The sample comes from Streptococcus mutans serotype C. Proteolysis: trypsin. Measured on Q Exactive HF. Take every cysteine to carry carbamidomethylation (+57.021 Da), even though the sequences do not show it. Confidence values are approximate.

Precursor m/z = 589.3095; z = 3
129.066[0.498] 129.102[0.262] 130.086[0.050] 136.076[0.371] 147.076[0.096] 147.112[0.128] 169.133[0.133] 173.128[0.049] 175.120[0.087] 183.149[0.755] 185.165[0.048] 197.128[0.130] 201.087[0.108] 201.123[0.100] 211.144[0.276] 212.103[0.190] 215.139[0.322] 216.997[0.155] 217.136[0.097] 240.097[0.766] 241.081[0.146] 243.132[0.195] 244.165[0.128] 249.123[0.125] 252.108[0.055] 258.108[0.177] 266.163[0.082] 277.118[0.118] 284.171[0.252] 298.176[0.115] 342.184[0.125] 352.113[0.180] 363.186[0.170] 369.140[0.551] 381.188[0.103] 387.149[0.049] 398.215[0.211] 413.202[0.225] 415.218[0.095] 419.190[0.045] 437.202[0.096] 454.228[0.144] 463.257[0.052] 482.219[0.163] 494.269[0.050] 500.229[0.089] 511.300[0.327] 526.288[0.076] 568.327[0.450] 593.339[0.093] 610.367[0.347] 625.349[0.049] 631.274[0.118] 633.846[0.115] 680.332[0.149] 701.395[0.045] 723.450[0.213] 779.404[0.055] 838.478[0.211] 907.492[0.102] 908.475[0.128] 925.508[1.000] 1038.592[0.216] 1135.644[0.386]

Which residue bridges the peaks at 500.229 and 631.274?
The gap amounts to 131.045; the matching residue is methionine (M) at residue mass 131.040.

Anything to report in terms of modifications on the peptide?
None to report.

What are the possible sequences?
EQEIMPISDIVLNHK
Match confidence: confident
Other candidates: none

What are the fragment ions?
129.10 [y1-H2O]; 130.09 [y1-NH3]; 147.11 [y1]; 173.13 [int IS-CO]; 183.15 [int PI-CO]; 201.12 [int IS]; 211.14 [int PI]; 215.14 [int EI-CO]; 240.10 [b2-H2O]; 241.08 [b2-NH3]; 243.13 [int EI]; 252.11 [int NH]; 258.11 [b2]; 284.17 [y2]; 298.18 [int PIS]; 342.18 [int IMP]; 369.14 [b3-H2O]; 381.19 [y3-NH3]; 387.15 [b3]; 398.22 [y3]; 413.20 [int PISD]; 415.22 [int SDIV]; 463.26 [y8^2+]; 482.22 [b4-H2O]; 494.27 [y4-NH3]; 500.23 [b4]; 511.30 [y4]; 526.29 [int PISDI]; 568.33 [y10^2+]; 593.34 [y5-NH3]; 610.37 [y5]; 631.27 [b5]; 633.85 [y11^2+]; 723.45 [y6]; 838.48 [y7]; 907.49 [y8-H2O]; 908.48 [y8-NH3]; 925.51 [y8]; 1038.59 [y9]; 1135.64 [y10]

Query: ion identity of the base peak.
m/z 925.508, ion y8, the last 8 residues (SDIVLNHK), charge 1+.

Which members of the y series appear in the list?
y1, y2, y3, y4, y5, y6, y7, y8, y9, y10 and y11.

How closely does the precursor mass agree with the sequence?
Theoretical m/z 589.3100; mass error -0.8 ppm.

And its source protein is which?
Alpha-amylase (IGS65_000785, A0AAX1K3C9), residues 91 to 105 (shared; other genes: 1).